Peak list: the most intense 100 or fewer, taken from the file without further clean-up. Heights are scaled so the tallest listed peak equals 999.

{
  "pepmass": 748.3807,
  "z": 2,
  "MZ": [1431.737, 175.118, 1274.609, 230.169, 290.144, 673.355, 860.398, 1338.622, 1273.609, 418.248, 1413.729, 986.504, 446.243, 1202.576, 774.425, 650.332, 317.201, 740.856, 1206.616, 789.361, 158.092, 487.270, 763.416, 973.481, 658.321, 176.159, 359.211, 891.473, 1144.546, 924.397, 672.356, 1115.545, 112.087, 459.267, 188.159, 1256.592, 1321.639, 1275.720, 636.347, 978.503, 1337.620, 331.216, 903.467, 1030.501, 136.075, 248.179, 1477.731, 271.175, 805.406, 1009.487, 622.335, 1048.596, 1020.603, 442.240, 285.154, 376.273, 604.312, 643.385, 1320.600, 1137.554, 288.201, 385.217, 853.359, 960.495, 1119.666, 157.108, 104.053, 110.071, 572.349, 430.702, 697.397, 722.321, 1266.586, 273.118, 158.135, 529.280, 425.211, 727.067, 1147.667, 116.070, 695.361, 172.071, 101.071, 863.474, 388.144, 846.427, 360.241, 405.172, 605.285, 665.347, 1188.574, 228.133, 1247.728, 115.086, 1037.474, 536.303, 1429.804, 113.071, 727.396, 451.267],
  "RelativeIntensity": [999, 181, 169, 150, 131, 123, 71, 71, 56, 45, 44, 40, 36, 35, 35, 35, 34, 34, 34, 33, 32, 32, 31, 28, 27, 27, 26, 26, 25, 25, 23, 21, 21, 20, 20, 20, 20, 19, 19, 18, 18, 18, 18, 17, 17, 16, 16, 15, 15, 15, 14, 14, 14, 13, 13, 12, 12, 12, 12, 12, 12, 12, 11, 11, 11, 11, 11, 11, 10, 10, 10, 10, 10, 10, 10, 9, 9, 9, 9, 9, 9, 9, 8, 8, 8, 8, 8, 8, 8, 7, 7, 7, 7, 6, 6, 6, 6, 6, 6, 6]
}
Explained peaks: 175.118 (y1 +R); 290.144 (y2 +D); 405.172 (y3 +D); 605.285 (y5 +SI); 846.427 (y7 +LQ); 1009.487 (y8 +Y); 1137.554 (y9 +Q); 359.211 (b1 +[TMT6plex]-E); 487.270 (b2 +Q); 650.332 (b3 +Y); 763.416 (b4 +L); 891.473 (b5 +Q); 978.503 (b6 +S); 1206.616 (b8 +ID); 1321.639 (b9 +D); 157.108 (y1-H2O); 158.092 (y1-NH3); 273.118 (y2-NH3); 388.144 (y3-NH3); 960.495 (b6-H2O); 331.216 (a1); 622.335 (a3); 863.474 (a5); 101.071 (immonium Q); 112.087 (immonium R-NH3); 136.075 (immonium Y); 230.169 (intact tag)
Top hit: [TMT6plex]-EQYLQSIDDR, 99%
Modified residues: a TMT 6/10/11-plex tag on the N-terminus; Precursor error: -3.3 ppm; Cleavages seen: 9 of 9; From protein: Succinate dehydrogenase [ubiquinone] iron-sulfur subunit, mitochondrial (NEMVEDRAFT_v1g181975, A7RU24); Measured neutral mass: 1494.747 Da; Residues whose order the peaks leave open: none

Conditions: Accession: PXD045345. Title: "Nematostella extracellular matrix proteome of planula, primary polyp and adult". The sample was prepared from Nematostella vectensis. Experimental condition: material: decellularized mesoglea (extracellular matrix). The protein sample was treated with trypsin for digestion. What were the spectra measured on? Q Exactive.